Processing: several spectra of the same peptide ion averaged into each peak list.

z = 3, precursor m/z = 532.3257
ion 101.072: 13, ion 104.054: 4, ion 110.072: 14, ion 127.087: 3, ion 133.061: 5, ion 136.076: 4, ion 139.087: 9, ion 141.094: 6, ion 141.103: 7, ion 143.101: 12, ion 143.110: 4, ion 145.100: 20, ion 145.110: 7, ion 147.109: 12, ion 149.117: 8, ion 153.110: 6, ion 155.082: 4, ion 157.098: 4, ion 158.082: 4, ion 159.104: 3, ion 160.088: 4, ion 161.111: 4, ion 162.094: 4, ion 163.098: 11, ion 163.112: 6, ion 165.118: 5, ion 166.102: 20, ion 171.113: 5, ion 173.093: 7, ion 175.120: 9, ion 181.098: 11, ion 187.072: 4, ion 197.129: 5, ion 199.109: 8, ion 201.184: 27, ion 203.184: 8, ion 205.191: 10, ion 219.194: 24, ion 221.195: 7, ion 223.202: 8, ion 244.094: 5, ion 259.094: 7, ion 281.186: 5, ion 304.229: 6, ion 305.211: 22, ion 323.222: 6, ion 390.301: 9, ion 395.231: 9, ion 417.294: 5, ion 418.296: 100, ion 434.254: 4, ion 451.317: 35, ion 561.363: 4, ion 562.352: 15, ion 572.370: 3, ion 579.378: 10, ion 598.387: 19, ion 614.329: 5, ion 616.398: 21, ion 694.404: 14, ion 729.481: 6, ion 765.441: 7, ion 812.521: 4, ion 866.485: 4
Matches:
* (itraq8)-LPTLTADQK(itraq8) (0.99)
PTMs: an iTRAQ 8-plex tag on the N-terminus and an iTRAQ 8-plex tag on K9
Elemental formula: C57[13C]14H123N17[15N]2O21
Calculated mass: 1593.9551 Da
Matched intensity: 42%
Backbone bonds with an ion: 7 of 8
From protein: Uncharacterized protein YiaF (yiaF, P0ADK0)
Organism: Escherichia coli
Ion assignments: imm Q at 101.07 | cleaved tag at 305.21 | a1+ at 390.30 | b1+ at 418.30 | y1+ at 451.32 | y2-H2O+ at 561.36 | y2-NH3+ at 562.35 | y2+ at 579.38 | b3-H2O+ at 598.39 | b3+ at 616.40 | y3+ at 694.40 | b4+ at 729.48 | y4+ at 765.44 | b5-H2O+ at 812.52 | y5+ at 866.49

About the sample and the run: Sample: Escherichia coli. Tandem mass spectra were obtained by HCD.